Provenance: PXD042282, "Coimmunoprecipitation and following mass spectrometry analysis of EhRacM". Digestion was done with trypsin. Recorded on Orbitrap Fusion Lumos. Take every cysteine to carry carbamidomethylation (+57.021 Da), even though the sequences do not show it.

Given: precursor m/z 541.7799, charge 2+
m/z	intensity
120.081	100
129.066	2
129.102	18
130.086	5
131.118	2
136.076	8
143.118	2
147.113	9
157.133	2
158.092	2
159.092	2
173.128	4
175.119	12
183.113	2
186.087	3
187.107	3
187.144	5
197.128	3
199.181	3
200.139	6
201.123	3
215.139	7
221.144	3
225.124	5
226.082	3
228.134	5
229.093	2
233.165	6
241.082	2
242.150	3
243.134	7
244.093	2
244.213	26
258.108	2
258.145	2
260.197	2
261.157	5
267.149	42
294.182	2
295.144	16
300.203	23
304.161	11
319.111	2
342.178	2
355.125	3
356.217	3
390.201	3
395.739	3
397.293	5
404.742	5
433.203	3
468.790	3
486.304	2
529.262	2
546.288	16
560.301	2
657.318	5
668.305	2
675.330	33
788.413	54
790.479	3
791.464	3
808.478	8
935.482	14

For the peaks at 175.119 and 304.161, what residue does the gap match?
Gap of 129.042 observed, consistent with residue mass 129.043 for glutamate (E).

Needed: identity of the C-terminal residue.
R = arginine.

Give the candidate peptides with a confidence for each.
FFIELEER (99%)

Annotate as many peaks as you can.
F immonium 120.081
y1-NH3 158.092
y1 175.119
internal IE-CO 215.139
internal IE-H2O 225.124
internal FI-CO 233.165
internal IE 243.134
internal FI 261.157
a2 267.149
b2 295.144
y2 304.161
internal IEL 356.217
internal FIE 390.201
y3 433.203
y4-NH3 529.262
y4 546.288
y5-H2O 657.318
y5 675.330
y6 788.413
y7 935.482

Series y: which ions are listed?
y1, y2, y3, y4, y5, y6 and y7.

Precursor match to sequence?
Theoretical m/z = 541.7795, thus error = +0.8 ppm.

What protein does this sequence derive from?
Uncharacterized protein (EHI_068710, C4LU61), residues 57 to 64.